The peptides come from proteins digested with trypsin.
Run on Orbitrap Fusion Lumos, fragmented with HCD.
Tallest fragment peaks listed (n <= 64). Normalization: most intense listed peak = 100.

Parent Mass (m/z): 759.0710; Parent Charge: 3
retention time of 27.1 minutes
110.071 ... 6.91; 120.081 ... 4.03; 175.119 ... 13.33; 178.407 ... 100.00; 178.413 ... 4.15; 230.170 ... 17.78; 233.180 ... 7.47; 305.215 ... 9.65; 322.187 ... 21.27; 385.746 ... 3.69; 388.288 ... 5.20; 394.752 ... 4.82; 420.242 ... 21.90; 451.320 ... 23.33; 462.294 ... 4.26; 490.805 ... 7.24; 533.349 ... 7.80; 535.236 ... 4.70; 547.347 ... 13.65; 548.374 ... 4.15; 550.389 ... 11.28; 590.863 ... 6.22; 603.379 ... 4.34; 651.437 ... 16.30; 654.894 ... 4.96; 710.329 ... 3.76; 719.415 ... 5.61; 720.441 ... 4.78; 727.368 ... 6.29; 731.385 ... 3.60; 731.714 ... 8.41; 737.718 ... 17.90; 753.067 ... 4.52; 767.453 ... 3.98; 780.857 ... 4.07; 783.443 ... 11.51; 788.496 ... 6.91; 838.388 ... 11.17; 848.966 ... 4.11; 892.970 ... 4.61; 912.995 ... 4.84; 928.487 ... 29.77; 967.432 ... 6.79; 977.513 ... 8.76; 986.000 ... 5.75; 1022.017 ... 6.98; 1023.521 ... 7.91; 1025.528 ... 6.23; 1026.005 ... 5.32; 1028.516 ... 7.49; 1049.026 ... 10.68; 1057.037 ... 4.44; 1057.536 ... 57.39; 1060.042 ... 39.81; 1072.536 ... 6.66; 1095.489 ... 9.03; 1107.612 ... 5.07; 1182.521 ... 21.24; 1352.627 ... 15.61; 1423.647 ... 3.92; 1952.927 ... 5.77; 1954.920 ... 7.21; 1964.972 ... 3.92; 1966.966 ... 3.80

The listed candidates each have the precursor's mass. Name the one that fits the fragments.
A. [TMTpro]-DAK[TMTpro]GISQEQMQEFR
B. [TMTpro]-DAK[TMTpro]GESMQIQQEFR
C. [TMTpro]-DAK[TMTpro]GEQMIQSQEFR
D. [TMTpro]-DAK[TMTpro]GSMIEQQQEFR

Select A ([TMTpro]-DAK[TMTpro]GISQEQMQEFR).

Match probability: 99%
Annotation: immonium F (120.081) | y1 (175.119) | tag ion (305.215) | y2 (322.187) | b1 (420.242) | b3²⁺ (462.294) | b4²⁺ (490.805) | b5²⁺ (547.347) | b6²⁺ (590.863) | b7²⁺ (654.894) | y5 (710.329) | b8²⁺ (719.415) | precursor-H2O³⁺ (753.067) | b9²⁺ (783.443) | y6 (838.388) | b10²⁺ (848.966) | y12²⁺ (892.970) | b11²⁺ (912.995) | y13²⁺ (928.487) | y7 (967.432) | b12²⁺ (977.513) | y8 (1095.489) | y9 (1182.521) | y11 (1352.627)